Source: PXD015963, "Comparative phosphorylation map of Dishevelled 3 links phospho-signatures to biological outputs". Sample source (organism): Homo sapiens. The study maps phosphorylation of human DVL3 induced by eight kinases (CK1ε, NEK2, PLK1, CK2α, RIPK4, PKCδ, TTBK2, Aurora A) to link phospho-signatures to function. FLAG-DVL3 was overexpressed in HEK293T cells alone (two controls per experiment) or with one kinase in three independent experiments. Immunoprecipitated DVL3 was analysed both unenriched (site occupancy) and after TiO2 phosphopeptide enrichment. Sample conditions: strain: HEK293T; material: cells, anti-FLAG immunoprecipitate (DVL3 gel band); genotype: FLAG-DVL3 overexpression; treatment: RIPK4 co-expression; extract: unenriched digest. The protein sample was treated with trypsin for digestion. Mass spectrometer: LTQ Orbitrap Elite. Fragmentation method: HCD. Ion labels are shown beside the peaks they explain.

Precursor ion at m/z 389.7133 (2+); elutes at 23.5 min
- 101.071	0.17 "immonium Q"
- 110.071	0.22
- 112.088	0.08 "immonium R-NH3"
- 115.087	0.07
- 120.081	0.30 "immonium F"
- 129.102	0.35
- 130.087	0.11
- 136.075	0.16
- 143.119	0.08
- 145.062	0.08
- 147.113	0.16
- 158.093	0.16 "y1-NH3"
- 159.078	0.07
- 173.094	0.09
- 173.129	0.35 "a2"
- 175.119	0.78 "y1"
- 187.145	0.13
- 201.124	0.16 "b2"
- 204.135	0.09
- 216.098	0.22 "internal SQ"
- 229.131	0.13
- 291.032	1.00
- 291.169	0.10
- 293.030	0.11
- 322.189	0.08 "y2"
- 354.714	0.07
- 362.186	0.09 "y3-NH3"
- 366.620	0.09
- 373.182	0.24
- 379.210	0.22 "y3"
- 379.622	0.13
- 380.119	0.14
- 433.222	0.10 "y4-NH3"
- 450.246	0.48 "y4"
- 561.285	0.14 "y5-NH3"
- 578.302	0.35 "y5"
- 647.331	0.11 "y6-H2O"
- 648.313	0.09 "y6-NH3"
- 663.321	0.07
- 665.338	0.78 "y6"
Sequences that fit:
1) LSQAGFR (firm)
Modifications: none | Theoretical neutral mass: 777.4133 Da | Bonds covered: 6 of 6 | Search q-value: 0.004 | Precursor neutral mass: 777.412 Da | Residues the ladder does not order: none